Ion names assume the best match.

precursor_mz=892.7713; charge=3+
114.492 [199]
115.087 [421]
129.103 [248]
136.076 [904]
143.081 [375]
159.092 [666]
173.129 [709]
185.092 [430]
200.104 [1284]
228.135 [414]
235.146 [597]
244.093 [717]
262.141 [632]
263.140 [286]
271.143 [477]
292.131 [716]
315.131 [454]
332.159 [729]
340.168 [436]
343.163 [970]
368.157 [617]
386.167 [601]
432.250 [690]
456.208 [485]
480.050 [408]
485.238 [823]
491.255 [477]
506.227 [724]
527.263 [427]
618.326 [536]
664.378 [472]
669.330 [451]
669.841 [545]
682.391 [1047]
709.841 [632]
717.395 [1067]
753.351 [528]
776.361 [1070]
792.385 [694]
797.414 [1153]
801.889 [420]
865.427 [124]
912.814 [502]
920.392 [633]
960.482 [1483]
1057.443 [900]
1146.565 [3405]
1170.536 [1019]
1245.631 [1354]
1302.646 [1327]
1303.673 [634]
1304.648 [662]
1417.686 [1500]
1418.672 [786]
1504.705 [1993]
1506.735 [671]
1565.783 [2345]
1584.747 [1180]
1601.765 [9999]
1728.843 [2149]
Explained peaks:
* 262.141 = y2
* 432.250 = y4
* 682.391 = y6
* 797.414 = y7
* 960.482 = y8
* 1146.565 = y9
* 1245.631 = y10
* 1302.646 = y11
* 1417.686 = y12
* 1504.705 = y13
* 1601.765 = y14
* 143.081 = b2
* 200.104 = b3
* 271.143 = b4
* 386.167 = b5
* 485.238 = b6
* 776.361 = b8
* 129.103 = y1-18
* 664.378 = y6-18
* 1584.747 = y14-17
* 792.385 = y14-18^2+
* 368.157 = b5-18
* 115.087 = a2
* 185.092 = int. PS
* 228.135 = int. VQ
* 235.146 = int. YV-28
* 244.093 = int. GAD
* 263.140 = int. YV
* 292.131 = int. QY
* 315.131 = int. AGAD
* 343.163 = int. DVQ
* 456.208 = int. PSN[Deamidated]GV
* 506.227 = int. DVQY
* 136.076 = immonium Y
* 159.092 = immonium W
Best hit: AAGADVQYVSIPSN[Deamidated]GVWYDHIGIDK
Probability correct: 98%
Mods: deamidation on N14; Calculated mass: 2675.2867 Da; Cleavages seen: 17 of 24

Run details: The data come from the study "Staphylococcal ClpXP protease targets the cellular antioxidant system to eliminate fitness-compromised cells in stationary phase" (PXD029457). Organism(s): Staphylococcus aureus. Proteins were proteolysed with trypsin. The spectra were recorded on Orbitrap Fusion Lumos.